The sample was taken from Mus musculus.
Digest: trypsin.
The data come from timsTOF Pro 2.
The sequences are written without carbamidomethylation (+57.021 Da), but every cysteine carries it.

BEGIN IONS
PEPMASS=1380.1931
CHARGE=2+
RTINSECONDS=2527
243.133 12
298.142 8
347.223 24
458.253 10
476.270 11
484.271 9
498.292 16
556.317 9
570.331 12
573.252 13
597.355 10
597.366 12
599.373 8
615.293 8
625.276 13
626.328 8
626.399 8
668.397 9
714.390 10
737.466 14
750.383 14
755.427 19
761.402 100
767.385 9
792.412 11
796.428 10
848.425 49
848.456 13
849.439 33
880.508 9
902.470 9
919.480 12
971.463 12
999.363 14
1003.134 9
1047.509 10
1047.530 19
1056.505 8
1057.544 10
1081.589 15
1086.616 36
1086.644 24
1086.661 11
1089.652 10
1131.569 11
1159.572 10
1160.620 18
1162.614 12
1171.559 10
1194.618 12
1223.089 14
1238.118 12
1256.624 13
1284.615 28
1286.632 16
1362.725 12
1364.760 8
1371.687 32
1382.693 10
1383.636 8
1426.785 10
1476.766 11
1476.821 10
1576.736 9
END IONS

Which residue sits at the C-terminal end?
Lysine (K).

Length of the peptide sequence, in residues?
27 amino acid residues.

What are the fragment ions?
243.133  int(LE)
347.223  y3
458.253  y4-H2O
476.270  y4
498.292  b5
597.366  b6
668.397  b7
755.427  b8
761.402  y7
848.425  y8
919.480  y9
1047.530  y10
1056.505  b11
1131.569  y22++
1160.620  y11
1171.559  b12
1223.089  y24-NH3++
1284.615  b13
1371.687  precursor-NH3++

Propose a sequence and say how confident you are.
ALLEAVASEDGDILDSLQASPSTESLK (almost certain)

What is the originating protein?
Rho GTPase activating protein 4 (Arhgap4, B1AUY3), residues 410 to 436.

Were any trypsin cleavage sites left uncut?
The peptide contains none.